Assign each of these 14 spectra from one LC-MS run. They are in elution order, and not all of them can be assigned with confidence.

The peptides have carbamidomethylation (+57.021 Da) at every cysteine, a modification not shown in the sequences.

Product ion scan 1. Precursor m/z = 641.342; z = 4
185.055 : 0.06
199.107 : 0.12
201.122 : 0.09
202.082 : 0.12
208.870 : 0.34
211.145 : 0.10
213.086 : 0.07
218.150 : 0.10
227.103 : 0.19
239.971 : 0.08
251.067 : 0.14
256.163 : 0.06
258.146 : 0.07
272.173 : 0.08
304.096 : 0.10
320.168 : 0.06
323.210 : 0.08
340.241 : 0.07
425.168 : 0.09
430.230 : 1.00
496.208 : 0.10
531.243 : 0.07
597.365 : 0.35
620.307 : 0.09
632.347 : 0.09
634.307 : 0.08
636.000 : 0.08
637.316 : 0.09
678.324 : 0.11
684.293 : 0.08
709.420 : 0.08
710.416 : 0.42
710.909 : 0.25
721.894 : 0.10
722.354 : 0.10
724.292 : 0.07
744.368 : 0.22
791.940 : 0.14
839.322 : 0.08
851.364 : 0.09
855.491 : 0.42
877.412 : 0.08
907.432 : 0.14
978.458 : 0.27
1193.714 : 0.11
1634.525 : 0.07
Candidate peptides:
#1 SNVKPSMYAYPEPLKPPKKEEK picked at isotope +2 (0.90)
Formula: C117H186N28O34S; Explained intensity: 31%; Bond coverage: 7 of 21
Peak identities: 185.055 is b2-NH3, 202.082 is b2, 258.146 is y2-H2O, 323.210 is int KPP, 597.365 is y10++, 710.416 is y12++, 744.368 is b7, 791.940 is y13++, 855.491 is y7, 907.432 is b8, 1193.714 is y10

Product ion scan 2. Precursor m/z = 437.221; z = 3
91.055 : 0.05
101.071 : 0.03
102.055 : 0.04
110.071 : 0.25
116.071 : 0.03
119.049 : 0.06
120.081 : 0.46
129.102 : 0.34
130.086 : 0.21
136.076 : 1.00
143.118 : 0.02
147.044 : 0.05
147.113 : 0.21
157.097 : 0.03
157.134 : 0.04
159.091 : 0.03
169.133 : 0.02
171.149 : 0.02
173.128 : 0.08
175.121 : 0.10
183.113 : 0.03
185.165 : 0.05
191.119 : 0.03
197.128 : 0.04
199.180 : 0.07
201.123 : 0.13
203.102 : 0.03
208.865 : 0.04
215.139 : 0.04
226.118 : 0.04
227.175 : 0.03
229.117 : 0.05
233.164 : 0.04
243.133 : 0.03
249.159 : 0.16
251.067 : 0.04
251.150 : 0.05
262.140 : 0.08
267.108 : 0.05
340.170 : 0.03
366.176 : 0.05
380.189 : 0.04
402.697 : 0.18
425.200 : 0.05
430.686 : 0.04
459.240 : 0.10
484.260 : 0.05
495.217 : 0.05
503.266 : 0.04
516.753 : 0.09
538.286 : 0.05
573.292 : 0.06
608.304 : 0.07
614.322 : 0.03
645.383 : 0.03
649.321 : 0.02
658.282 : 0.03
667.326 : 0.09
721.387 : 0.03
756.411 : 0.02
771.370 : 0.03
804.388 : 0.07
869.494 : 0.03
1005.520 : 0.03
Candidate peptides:
#1 YLDLHELYDK picked at isotope +1 (0.99)
Formula: C61H89N13O19; Explained intensity: 65%; Bond coverage: 9 of 9
Peak identities: 102.055 is immonium E, 110.071 is immonium H, 129.102 is y1-H2O, 130.086 is y1-NH3, 136.076 is immonium Y, 147.113 is y1, 201.123 is int LD-CO, 215.139 is int EL-CO, 229.117 is int LD, 243.133 is int EL, 249.159 is a2, 251.150 is int LH, 262.140 is y2, 267.108 is int HE, 366.176 is int DLH, 402.697 is y6++, 425.200 is y3, 459.240 is y7++, 495.217 is int DLHE, 516.753 is y8++, 538.286 is y4, 573.292 is y9++, 649.321 is y5-H2O, 667.326 is y5, 771.370 is b6, 804.388 is y6

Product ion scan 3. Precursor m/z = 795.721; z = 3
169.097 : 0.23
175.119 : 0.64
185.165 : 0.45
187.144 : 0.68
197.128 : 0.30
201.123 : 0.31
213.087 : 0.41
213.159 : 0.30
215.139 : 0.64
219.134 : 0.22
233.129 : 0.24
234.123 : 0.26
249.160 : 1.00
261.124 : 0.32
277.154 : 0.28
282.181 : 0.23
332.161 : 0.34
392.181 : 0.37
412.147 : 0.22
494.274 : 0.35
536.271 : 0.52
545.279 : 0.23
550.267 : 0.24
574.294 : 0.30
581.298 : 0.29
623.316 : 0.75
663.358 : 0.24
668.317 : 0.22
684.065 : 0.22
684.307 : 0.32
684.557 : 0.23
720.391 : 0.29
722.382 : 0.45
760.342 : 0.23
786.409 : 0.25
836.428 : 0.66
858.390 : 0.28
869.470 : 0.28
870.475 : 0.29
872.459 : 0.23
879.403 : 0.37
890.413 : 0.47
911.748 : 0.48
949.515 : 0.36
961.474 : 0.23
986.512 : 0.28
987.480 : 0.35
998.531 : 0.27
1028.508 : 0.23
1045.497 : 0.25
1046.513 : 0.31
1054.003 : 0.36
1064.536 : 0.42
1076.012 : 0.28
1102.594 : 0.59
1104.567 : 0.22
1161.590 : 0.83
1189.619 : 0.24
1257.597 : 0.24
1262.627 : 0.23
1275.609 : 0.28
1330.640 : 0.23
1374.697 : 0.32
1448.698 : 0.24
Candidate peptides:
#1 YLDAASGKEGETPDINVEAFTR picked at isotope +2 (0.99)
Formula: C103H159N27O38; Explained intensity: 36%; Bond coverage: 12 of 21
Peak identities: 175.119 is y1, 249.160 is a2, 277.154 is b2, 392.181 is b3, 494.274 is y4, 581.298 is y10++, 623.316 is y5, 722.382 is y6, 836.428 is y7, 949.515 is y8, 987.480 is y19-H2O++, 1045.497 is b20-H2O++, 1046.513 is y9-H2O, 1054.003 is y20++, 1064.536 is y9, 1161.590 is y10, 1262.627 is y11, 1448.698 is y13

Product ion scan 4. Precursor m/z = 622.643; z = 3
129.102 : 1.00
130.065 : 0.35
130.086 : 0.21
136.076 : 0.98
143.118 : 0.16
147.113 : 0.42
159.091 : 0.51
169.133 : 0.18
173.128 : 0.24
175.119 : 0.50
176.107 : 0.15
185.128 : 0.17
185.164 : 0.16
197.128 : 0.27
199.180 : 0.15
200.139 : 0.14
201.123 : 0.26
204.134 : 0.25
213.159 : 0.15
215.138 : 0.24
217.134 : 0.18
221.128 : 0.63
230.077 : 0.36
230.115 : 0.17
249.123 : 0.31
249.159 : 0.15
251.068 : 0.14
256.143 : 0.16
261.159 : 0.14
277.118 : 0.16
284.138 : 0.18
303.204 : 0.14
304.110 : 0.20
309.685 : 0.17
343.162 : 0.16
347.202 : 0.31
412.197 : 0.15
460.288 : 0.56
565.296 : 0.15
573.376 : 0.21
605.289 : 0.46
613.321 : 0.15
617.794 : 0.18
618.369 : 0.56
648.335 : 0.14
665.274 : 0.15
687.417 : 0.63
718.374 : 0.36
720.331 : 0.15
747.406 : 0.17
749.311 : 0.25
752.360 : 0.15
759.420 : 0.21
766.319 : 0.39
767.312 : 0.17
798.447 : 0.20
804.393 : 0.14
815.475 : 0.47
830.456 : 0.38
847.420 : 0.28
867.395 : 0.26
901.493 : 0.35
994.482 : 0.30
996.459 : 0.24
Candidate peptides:
#1 N(deam)NNNHATPWQNLLATR picked at isotope +1 (0.40)
#2 NN(deam)NNHATPWQNLLATR picked at isotope +1 (0.30)
#3 NNNNHATPWQNLLATR picked at isotope +2 (0.20)
Either deamidation, or the instrument picked a heavier isotope.
Peak identities (best match): 159.091 is immonium W, 175.119 is y1, 230.077 is b2, 347.202 is y3, 412.197 is int PWQ, 460.288 is y4, 573.376 is y5, 687.417 is y6, 767.312 is b7, 798.447 is y7-NH3, 815.475 is y7

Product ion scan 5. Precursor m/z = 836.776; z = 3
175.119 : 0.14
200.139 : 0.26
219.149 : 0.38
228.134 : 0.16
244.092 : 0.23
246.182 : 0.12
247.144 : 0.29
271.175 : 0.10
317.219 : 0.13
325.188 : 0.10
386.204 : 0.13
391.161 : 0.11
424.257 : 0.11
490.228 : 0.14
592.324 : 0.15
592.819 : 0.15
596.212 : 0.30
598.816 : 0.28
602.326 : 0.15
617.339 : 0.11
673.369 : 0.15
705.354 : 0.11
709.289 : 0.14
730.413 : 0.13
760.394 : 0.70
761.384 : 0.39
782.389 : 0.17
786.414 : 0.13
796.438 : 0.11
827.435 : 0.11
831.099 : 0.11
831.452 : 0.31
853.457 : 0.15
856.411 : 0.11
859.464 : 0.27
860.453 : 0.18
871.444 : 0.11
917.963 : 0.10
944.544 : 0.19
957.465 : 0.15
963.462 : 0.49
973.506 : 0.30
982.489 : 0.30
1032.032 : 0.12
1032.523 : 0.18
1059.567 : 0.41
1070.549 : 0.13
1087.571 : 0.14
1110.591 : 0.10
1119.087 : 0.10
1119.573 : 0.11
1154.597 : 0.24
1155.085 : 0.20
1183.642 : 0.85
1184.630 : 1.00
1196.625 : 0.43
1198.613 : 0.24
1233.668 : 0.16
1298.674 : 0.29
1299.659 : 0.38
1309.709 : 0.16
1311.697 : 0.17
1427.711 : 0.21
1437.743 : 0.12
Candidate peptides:
#1 AKADQDNLTIQIHDLTGEVQAVK picked at isotope +1 (0.99)
Formula: C107H179N31O38; Explained intensity: 32%; Bond coverage: 17 of 22
Peak identities: 200.139 is b2, 246.182 is y2, 271.175 is b3, 317.219 is y3, 386.204 is b4, 598.816 is y11++, 730.413 is y7, 782.389 is b14++, 831.452 is y8, 856.411 is b8, 917.963 is b17++, 944.544 is y9, 957.465 is b9, 982.489 is b18++, 1032.032 is b19++, 1059.567 is y10, 1070.549 is b10, 1119.087 is y20++, 1154.597 is y21++, 1196.625 is y11, 1198.613 is b11, 1309.709 is y12, 1311.697 is b12, 1437.743 is y13

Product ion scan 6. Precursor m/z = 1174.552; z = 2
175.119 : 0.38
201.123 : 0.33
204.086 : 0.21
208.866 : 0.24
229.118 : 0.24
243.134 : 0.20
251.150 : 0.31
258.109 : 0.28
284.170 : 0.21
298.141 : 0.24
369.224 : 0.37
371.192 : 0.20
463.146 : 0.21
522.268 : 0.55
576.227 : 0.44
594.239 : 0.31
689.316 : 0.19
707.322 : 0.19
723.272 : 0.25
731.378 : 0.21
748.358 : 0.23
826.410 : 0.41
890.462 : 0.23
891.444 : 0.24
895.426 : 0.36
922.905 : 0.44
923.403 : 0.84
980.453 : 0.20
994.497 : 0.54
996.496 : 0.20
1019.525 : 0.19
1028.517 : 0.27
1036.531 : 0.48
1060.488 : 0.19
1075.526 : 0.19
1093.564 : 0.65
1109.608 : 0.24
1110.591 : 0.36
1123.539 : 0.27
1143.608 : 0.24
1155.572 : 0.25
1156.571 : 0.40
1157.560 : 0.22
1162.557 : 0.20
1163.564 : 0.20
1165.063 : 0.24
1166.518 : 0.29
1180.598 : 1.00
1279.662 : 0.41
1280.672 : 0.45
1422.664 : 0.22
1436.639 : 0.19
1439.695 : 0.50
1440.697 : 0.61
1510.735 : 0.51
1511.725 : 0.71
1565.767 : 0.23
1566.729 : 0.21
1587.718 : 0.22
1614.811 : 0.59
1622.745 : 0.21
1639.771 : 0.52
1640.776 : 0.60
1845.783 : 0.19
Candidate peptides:
#1 IDYDSIEACVSGPLGNELEHK picked at isotope +2 (0.99)
Formula: C100H156N26O37S; Explained intensity: 43%; Bond coverage: 11 of 20
Peak identities: 201.123 is a2, 229.118 is b2, 284.170 is y2, 576.227 is b5-H2O, 594.239 is b5, 689.316 is b6-H2O, 707.322 is b6, 826.410 is y7, 1019.525 is y9-NH3, 1036.531 is y9, 1093.564 is y10, 1163.564 is y11-NH3, 1166.518 is b10, 1180.598 is y11, 1279.662 is y12, 1280.672 is y12 M+1, 1422.664 is y13-NH3, 1439.695 is y13, 1440.697 is y13 M+1, 1510.735 is y14, 1622.745 is y15-NH3, 1639.771 is y15, 1640.776 is y15 M+1

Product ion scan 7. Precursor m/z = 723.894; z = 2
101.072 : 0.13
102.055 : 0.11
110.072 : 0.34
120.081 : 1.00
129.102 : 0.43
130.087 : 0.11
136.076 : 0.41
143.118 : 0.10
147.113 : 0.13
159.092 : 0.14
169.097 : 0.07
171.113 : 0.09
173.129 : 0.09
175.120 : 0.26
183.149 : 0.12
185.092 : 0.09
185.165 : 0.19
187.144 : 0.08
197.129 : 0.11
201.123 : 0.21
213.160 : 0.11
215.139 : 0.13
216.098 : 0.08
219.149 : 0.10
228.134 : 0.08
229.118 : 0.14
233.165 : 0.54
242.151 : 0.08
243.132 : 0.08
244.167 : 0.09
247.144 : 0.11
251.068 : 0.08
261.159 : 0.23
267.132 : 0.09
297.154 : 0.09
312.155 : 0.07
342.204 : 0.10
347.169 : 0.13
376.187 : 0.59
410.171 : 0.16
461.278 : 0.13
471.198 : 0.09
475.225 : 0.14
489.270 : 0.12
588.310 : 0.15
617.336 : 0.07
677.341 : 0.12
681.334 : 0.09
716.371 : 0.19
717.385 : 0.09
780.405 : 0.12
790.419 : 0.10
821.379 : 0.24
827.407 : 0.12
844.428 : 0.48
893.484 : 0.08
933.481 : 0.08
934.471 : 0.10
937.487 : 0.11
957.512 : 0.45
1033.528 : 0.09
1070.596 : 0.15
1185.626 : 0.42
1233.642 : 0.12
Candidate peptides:
#1 FIDIIQQIQGDR picked at isotope +1 (0.99)
Formula: C64H104N18O20; Explained intensity: 52%; Bond coverage: 9 of 11
Peak identities: 101.072 is immonium Q, 120.081 is immonium F, 175.120 is y1, 201.123 is int ID-CO, 229.118 is int ID, 233.165 is a2, 242.151 is int IQ, 261.159 is b2, 342.204 is int IDI, 347.169 is y3, 376.187 is b3, 461.278 is a4, 475.225 is y4, 489.270 is b4, 588.310 is y5, 716.371 is y6, 827.407 is y7-NH3, 844.428 is y7, 957.512 is y8, 1070.596 is y9, 1185.626 is y10

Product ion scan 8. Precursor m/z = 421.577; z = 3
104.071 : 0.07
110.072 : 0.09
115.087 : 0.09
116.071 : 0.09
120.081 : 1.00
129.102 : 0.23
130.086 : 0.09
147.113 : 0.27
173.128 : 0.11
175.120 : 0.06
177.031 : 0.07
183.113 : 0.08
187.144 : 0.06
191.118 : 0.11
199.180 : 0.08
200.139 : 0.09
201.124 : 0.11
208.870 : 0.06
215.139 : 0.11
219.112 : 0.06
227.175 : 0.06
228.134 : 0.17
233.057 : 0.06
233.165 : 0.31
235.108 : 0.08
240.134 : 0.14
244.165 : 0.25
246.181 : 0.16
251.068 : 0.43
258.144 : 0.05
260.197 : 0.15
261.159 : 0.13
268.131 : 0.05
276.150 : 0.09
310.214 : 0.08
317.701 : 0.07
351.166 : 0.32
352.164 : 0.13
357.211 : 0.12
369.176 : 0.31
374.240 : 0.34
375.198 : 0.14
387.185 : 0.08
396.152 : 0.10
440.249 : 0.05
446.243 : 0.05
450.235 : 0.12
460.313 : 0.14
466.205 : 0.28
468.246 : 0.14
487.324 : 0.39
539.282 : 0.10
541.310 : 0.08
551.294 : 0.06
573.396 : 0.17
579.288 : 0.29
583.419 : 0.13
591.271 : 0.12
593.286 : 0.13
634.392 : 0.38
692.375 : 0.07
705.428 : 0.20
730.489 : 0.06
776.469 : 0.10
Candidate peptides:
#1 EGVTVAAFINLK picked at isotope +1 (0.99)
Formula: C58H96N14O17; Explained intensity: 57%; Bond coverage: 8 of 11
Peak identities: 120.081 is immonium F, 129.102 is y1-H2O, 130.086 is y1-NH3, 147.113 is y1, 173.128 is int VT-CO, 183.113 is int VT-H2O, 191.118 is int AF-CO, 200.139 is int IN-CO, 201.124 is int VT, 219.112 is int AF, 228.134 is int IN, 233.165 is int FI-CO, 244.165 is y4++, 258.144 is a3, 260.197 is y2, 261.159 is int FI, 268.131 is b3-H2O, 317.701 is y5++, 357.211 is y3-NH3, 369.176 is b4-H2O, 374.240 is y3, 387.185 is b4, 446.243 is int AFIN, 468.246 is b5-H2O, 487.324 is y4, 539.282 is b6-H2O, 634.392 is y5, 705.428 is y6, 776.469 is y7

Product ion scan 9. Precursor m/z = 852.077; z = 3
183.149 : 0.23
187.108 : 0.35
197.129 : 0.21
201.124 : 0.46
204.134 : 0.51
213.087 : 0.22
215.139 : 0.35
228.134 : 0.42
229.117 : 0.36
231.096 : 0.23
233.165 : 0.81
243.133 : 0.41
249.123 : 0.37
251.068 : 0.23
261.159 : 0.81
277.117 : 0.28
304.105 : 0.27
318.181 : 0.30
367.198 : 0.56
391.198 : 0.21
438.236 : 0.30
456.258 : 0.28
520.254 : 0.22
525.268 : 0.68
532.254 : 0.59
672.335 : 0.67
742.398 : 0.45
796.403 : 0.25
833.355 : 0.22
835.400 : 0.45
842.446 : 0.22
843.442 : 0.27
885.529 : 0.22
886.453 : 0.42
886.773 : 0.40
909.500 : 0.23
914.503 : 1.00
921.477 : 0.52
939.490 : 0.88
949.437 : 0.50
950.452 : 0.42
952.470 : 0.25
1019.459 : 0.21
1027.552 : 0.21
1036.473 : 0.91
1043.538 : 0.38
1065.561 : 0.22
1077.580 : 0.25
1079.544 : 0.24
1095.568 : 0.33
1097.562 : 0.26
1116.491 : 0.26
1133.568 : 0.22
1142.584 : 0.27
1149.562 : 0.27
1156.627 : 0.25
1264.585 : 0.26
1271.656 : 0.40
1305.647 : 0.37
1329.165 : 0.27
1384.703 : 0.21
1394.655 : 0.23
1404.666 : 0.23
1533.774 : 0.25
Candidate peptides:
#1 IFVGGIANGTTEEDLSNYFSAYGK picked at isotope +1 (0.90)
Formula: C115H169N27O39; Explained intensity: 35%; Bond coverage: 11 of 23
Peak identities: 187.108 is y2-NH3, 204.134 is y2, 228.134 is int GGI, 233.165 is a2, 261.159 is b2, 367.198 is y3, 438.236 is y4, 456.258 is b5-H2O, 525.268 is y5, 672.335 is y6, 835.400 is y7, 949.437 is y8, 1036.473 is y9, 1142.584 is b12-H2O, 1149.562 is y10, 1264.585 is y11, 1404.666 is b14

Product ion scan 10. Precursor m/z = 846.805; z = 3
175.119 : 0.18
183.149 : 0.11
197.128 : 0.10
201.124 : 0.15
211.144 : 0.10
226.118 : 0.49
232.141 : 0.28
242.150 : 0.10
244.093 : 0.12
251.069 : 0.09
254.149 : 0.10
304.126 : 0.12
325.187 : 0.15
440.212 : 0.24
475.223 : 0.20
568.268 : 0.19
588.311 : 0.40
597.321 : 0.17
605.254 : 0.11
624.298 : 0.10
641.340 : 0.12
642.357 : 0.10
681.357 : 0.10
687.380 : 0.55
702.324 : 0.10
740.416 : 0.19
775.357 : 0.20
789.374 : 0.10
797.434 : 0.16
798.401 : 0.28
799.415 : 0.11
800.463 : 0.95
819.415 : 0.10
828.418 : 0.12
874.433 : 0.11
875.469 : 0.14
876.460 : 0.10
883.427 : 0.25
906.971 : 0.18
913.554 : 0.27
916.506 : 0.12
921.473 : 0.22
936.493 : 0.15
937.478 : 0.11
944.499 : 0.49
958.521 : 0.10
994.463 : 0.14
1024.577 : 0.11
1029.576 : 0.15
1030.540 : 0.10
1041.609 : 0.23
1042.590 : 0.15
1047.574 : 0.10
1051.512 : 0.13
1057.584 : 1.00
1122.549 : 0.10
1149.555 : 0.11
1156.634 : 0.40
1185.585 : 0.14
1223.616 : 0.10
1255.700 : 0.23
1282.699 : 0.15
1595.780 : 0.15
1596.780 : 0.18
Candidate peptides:
#1 VFVTHGVGFLPQVDQIIVLQDGR picked at isotope +1 (0.99)
Formula: C117H185N31O32; Explained intensity: 60%; Bond coverage: 15 of 22
Peak identities: 175.119 is y1, 183.149 is int LP-CO, 201.124 is int VT, 211.144 is int LP, 226.118 is int PQ, 232.141 is y2, 242.150 is int QI, 244.093 is int DQ, 325.187 is int PQV, 440.212 is int PQVD, 475.223 is y4, 588.311 is y5, 641.340 is b6, 681.357 is int PQVDQI, 687.380 is y6, 740.416 is b7, 797.434 is b8, 800.463 is y7, 913.554 is y8, 916.506 is a9, 944.499 is b9, 1024.577 is y9-NH3, 1041.609 is y9, 1057.584 is b10, 1156.634 is y10, 1255.700 is y11, 1282.699 is b12

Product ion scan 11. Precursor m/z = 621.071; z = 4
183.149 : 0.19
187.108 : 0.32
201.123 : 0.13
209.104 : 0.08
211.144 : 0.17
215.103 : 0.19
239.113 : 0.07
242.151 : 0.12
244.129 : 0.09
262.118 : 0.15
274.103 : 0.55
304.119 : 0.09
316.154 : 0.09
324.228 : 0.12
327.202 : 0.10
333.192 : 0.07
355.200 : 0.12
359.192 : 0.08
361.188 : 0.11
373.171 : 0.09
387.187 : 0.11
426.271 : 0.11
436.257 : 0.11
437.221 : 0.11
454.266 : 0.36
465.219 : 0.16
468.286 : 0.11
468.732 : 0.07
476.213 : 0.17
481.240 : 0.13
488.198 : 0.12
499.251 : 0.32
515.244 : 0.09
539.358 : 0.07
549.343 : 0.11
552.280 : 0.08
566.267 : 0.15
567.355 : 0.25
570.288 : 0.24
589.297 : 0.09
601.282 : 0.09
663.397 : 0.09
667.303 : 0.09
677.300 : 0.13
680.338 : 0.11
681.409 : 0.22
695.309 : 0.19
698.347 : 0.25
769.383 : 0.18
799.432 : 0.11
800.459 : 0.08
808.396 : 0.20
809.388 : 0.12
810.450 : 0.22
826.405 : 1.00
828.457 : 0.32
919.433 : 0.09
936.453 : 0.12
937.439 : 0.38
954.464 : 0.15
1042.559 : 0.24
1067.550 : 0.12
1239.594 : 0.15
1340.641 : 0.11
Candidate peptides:
#1 VGSPLIGGFVDVTGDLQGAQAHTEL (0.75)
Peak identities: 183.149 is int PL-CO, 187.108 is int VD-CO, 201.123 is int VT, 209.104 is int AH, 211.144 is int PL, 215.103 is int VD, 239.113 is int HT, 242.151 is int LQ, 244.129 is b3, 262.118 is int GGF, 274.103 is int TGD, 324.228 is int PLI, 355.200 is int GSPL, 361.188 is int GGFV, 373.171 is int DVTG, 387.187 is int TGDL, 426.271 is a5, 436.257 is b5-H2O, 454.266 is b5, 468.732 is y9-H2O++, 481.240 is y4-H2O, 499.251 is y4, 539.358 is a6, 549.343 is b6-H2O, 552.280 is y5-H2O, 567.355 is b6, 570.288 is y5, 680.338 is y6-H2O, 698.347 is y6, 769.383 is y7, 808.396 is y8-H2O, 810.450 is b9-H2O, 826.405 is y8, 828.457 is b9, 936.453 is y9-H2O, 937.439 is y9-NH3, 954.464 is y9, 1042.559 is b11, 1067.550 is y10, 1239.594 is y12, 1340.641 is y13

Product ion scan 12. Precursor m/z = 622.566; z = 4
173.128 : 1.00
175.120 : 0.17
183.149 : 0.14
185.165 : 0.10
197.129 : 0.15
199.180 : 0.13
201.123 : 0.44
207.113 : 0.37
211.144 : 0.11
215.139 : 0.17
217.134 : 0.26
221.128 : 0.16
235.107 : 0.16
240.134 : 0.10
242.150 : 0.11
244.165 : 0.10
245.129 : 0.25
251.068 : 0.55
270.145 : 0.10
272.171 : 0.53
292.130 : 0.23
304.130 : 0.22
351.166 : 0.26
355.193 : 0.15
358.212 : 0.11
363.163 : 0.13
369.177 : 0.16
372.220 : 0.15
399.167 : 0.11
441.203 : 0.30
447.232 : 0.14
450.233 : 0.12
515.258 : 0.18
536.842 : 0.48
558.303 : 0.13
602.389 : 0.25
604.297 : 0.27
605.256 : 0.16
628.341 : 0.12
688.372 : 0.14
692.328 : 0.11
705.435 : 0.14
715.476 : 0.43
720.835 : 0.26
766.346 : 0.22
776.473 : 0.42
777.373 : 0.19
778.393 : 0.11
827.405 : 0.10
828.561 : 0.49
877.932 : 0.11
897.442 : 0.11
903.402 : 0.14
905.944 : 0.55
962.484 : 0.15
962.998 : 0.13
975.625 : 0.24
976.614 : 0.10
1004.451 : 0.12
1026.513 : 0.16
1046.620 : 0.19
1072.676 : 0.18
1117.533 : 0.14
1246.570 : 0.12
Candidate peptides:
#1 SLSFGAIGSILGHELTHGFDNTGR picked at isotope +1 (0.99)
Formula: C109H168N32O35; Explained intensity: 36%; Bond coverage: 15 of 23
Peak identities: 173.128 is a2, 175.120 is y1, 201.123 is b2, 242.150 is int GAI, 270.145 is b3-H2O, 292.130 is int SFG, 363.163 is int SFGA, 447.232 is y4, 604.297 is y17+++, 692.328 is y12++, 720.835 is y13++, 766.346 is y7, 777.373 is y14++, 897.442 is y17-NH3++, 903.402 is y8, 905.944 is y17++, 962.484 is y18++, 962.998 is b19++, 1004.451 is y9, 1026.513 is y20++, 1117.533 is y10, 1246.570 is y11

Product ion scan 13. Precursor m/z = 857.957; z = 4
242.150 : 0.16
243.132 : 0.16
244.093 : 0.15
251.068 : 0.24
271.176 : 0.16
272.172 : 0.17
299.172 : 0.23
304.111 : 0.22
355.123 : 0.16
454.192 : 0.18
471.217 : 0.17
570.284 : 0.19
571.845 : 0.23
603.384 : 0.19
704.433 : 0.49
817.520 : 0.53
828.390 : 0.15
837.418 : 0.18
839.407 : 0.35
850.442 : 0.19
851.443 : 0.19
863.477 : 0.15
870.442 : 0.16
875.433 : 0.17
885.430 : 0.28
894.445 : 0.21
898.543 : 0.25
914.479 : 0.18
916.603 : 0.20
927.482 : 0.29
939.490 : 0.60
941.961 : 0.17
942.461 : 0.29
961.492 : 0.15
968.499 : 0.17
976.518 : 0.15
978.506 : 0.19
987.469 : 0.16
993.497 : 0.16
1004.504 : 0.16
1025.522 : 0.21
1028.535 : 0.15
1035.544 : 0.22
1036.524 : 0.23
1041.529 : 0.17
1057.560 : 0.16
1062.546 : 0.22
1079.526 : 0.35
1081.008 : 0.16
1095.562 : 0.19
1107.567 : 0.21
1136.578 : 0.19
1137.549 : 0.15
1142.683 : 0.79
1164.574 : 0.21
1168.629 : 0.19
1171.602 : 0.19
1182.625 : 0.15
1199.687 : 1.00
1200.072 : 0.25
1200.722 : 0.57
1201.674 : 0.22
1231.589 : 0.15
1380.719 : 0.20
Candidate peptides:
#1 QDQVVYTGPVKDDINNLESIGPEVITTLTIR picked at isotope +1 (0.80)
#2 QDQVVYTGPVKDDIN(deam)NLESIGPEVITTLTIR (0.05)
Either deamidation, or the instrument picked a heavier isotope.
Peak identities (best match): 244.093 is b2, 271.176 is y2-NH3, 355.123 is b3-NH3, 454.192 is b4-NH3, 471.217 is b4, 570.284 is b5, 571.845 is y10++, 603.384 is y5, 704.433 is y6, 817.520 is y7, 828.390 is b15-NH3++, 885.430 is b16-NH3++, 941.961 is b17-NH3++, 942.461 is b17-NH3++ M+1, 1142.683 is y10, 1199.687 is y11

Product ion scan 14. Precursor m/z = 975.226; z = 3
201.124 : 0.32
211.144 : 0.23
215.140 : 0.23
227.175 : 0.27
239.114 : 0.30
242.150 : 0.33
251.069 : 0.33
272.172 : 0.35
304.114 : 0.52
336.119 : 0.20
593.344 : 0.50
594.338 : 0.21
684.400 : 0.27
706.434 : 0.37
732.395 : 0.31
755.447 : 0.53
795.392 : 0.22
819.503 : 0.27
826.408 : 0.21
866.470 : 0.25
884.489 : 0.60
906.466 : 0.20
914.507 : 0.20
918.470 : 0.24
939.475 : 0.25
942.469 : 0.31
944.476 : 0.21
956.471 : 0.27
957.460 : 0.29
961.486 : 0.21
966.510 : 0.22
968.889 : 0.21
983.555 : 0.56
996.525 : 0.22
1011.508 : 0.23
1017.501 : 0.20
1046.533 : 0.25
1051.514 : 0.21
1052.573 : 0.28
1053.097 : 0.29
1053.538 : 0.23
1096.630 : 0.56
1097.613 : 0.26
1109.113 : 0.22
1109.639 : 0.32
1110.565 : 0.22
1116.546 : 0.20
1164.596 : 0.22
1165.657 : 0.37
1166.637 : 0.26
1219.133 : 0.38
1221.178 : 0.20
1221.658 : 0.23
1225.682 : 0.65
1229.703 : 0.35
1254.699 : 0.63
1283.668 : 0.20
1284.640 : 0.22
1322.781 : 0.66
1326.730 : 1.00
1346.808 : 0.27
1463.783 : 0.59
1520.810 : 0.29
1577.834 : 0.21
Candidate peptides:
#1 LLTHQLLLTALELHTELVEAGLEIPR picked at isotope +1 (0.99)
Formula: C133H224N34O39; Explained intensity: 50%; Bond coverage: 15 of 25
Peak identities: 211.144 is int IP, 215.140 is int LT, 227.175 is b2, 239.114 is int TH, 242.150 is int QL, 272.172 is y2, 593.344 is b5, 684.400 is y6, 706.434 is b6, 732.395 is y13++, 755.447 is y7, 819.503 is b7, 866.470 is y8-H2O, 884.489 is y8, 966.510 is y9-NH3, 968.889 is prec-H2O+++, 983.555 is y9, 1052.573 is y19++, 1096.630 is y10, 1109.113 is y20++, 1165.657 is y21++, 1221.178 is y22-NH3++, 1225.682 is y11, 1229.703 is y22++, 1326.730 is y12, 1346.808 is b12, 1463.783 is y13

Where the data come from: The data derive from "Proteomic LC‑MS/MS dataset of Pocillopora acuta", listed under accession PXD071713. Sample from Pocillopora acuta. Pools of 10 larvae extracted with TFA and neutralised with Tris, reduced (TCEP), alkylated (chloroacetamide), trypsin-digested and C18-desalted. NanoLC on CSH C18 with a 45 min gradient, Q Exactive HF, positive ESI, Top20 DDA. Sample conditions: material: whole larvae (pool of 10); time: stage 4 settler. The digestion used trypsin. Instrument: Q Exactive HF, HCD.